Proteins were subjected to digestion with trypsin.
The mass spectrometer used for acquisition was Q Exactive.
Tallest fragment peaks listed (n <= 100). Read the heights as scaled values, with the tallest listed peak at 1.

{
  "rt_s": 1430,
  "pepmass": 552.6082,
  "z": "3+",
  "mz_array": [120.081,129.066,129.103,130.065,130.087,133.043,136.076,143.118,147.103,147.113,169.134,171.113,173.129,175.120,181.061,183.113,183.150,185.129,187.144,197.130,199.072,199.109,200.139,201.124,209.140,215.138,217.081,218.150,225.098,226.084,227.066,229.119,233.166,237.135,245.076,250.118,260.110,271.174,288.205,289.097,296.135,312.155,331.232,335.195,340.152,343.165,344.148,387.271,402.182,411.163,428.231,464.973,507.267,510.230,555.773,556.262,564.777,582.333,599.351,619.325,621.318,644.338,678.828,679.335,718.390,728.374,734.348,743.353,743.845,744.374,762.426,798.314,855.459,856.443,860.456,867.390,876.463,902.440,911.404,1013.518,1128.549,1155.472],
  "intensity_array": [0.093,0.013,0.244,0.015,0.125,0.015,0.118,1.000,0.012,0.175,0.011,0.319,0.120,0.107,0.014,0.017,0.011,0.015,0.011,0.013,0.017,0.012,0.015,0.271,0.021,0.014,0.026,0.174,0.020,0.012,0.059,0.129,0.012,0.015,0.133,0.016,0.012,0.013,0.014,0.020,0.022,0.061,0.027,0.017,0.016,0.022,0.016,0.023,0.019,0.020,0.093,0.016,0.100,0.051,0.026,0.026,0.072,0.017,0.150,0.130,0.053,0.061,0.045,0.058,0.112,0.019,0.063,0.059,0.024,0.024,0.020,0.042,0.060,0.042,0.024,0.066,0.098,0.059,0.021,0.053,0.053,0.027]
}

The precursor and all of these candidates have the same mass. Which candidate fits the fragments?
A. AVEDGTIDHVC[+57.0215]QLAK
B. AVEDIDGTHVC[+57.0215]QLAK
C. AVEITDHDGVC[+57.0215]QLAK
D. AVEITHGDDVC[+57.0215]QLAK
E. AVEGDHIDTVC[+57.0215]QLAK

B, that is, AVEDIDGTHVC[+57.0215]QLAK. Matches (b and y ions) = 11 for A, 15 for B, 8 for C, 8 for D and 8 for E.

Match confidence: 0.99
Interpreted peaks:
ion	m/z
y1-H2O	129.103
y1-NH3	130.087
C(cam) immonium	133.043
a2	143.118
y1	147.113
b2	171.113
internal-LA	185.129
y2-H2O	200.139
y2-NH3	201.124
internal-HV-CO	209.140
internal-ED-CO	217.081
y2	218.150
internal-ED-H2O	227.066
internal-VE	229.119
internal-HV	237.135
internal-ED	245.076
internal-C[+57.0215]Q	289.097
internal-GTH	296.135
y3	331.232
internal-VED	344.148
internal-C[+57.0215]QL	402.182
internal-DGTH	411.163
y7++	428.231
y9++	507.267
y10-H2O++	555.773
y10-NH3++	556.262
y10++	564.777
y5	619.325
y11++	621.318
y12++	678.828
y12++ isotope	679.335
y6	718.390
y13-H2O++	734.348
y13++	743.353
y7	855.459
y9	1013.518
y10	1128.549